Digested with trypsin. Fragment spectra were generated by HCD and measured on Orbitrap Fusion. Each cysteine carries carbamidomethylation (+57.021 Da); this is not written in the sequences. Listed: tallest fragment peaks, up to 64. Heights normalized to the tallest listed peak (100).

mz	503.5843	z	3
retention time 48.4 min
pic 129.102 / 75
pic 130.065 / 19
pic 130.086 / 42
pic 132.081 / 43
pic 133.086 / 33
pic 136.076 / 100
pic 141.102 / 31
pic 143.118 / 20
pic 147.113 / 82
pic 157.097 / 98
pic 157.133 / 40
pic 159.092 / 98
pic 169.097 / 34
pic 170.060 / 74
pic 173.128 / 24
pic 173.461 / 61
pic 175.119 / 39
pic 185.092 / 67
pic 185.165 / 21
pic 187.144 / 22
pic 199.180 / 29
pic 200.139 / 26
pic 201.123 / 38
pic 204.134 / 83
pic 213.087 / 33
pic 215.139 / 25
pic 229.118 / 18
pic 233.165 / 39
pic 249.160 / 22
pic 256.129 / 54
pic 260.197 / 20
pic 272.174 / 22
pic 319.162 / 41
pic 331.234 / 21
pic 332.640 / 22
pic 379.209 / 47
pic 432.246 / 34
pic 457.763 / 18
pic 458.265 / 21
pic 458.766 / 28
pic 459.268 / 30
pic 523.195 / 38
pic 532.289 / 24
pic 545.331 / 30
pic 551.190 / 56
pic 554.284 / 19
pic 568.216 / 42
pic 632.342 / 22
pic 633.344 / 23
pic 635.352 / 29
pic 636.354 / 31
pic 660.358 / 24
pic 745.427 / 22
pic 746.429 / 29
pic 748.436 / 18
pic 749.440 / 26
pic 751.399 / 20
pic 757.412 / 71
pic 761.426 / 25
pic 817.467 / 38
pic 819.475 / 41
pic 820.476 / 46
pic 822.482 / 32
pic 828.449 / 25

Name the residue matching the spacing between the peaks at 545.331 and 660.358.
gap=115.027; residue=aspartate (D); residue mass=115.027

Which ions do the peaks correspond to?
m/z 129.102: y1-H2O
m/z 130.086: y1-NH3
m/z 147.113: y1
m/z 159.092: immonium W
m/z 204.134: y2
m/z 319.162: y3
m/z 379.209: y7^2
m/z 432.246: y4
m/z 545.331: y5
m/z 554.284: internal PDLLD
m/z 568.216: b4
m/z 660.358: y6
m/z 757.412: y7
m/z 828.449: y8

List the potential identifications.
WEDHIAPDLLDGK 99%

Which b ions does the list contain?
b4.

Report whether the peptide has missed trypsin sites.
None present.

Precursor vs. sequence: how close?
The computed m/z is 503.5842; the error is therefore +0.2 ppm.